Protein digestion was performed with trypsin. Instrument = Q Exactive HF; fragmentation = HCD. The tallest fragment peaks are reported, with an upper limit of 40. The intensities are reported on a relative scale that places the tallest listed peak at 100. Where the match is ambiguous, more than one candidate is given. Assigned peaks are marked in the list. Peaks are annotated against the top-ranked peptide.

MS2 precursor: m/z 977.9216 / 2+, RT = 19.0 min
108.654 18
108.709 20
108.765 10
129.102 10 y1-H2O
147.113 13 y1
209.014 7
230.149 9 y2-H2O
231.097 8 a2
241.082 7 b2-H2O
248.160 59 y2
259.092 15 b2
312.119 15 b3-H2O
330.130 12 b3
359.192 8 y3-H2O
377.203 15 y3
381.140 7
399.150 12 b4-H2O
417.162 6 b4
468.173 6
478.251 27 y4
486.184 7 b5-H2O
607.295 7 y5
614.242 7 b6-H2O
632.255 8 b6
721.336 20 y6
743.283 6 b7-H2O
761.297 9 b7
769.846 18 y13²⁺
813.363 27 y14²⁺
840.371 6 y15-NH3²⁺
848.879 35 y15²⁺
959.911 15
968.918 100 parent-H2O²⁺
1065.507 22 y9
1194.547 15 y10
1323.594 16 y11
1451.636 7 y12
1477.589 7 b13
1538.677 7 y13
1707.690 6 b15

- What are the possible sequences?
    EEASSQEESKENETETK (confidence 99%)

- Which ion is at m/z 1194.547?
  At m/z 1194.547 the ion is y10, which denotes the last 10 residues (ESKENETETK), charge 1+.

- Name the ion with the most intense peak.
  Ion parent-H2O²⁺ is the peak at m/z 968.918: the whole peptide after loss of water.